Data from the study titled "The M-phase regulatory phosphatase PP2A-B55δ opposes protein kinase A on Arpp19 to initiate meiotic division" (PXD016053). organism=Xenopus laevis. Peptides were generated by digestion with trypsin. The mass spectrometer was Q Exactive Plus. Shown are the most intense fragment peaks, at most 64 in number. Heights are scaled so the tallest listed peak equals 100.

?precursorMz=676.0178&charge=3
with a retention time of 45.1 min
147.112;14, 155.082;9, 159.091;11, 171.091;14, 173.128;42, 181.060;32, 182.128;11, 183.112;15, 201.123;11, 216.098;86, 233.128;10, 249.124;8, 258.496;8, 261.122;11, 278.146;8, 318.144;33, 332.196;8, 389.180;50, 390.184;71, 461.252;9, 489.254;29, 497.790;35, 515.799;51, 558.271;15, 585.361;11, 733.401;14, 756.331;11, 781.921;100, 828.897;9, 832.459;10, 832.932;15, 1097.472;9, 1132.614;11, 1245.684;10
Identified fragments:
* 147.112 = y1
* 216.098 = b2
* 318.144 = int(PGY)
* 733.401 = y12(2+)
* 781.921 = y13(2+)
* 832.459 = y14(2+)
* 1132.614 = y9
* 1245.684 = y10
First choice: SQFTPGYIQFRPINTEK
Confidence in the match: 0.90
Formula: C93H140N24O27
Calculated mass: 2025.0320 Da
Mass error: -0.2 ppm
Backbone bonds with an ion: 7 of 16
Neutral mass: 2025.032 Da
Order taken from the database: S1-Q2, G6-Y7, Q9-E16